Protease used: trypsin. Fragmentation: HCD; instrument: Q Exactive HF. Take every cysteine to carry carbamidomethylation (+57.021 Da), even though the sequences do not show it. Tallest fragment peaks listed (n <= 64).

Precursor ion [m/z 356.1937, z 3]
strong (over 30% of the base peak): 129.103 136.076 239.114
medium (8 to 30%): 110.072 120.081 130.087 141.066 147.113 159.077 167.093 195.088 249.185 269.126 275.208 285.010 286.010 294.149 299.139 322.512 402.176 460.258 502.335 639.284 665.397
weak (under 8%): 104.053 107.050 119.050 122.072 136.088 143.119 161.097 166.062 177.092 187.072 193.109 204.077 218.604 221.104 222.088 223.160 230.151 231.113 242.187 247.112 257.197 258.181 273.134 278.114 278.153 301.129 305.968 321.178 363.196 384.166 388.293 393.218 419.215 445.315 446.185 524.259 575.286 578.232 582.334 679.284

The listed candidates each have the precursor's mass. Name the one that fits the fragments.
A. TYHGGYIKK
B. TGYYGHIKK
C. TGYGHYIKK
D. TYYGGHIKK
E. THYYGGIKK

Candidate E.

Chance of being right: 99%
Assigned peaks: 110.072 H immonium, 129.103 y1-H2O+, 130.087 y1-NH3+, 136.076 Y immonium, 147.113 y1+, 221.104 b2-H2O+, 223.160 y4++, 239.114 b2+, 242.187 internal IK, 257.197 y2-H2O+, 258.181 y2-NH3+, 273.134 internal HY-CO, 275.208 y2+, 278.114 internal YGG, 301.129 internal HY, 322.512 y8+++, 384.166 b3-H2O+, 388.293 y3+, 402.176 b3+, 445.315 y4+, 502.335 y5+, 665.397 y6+, 679.284 b6+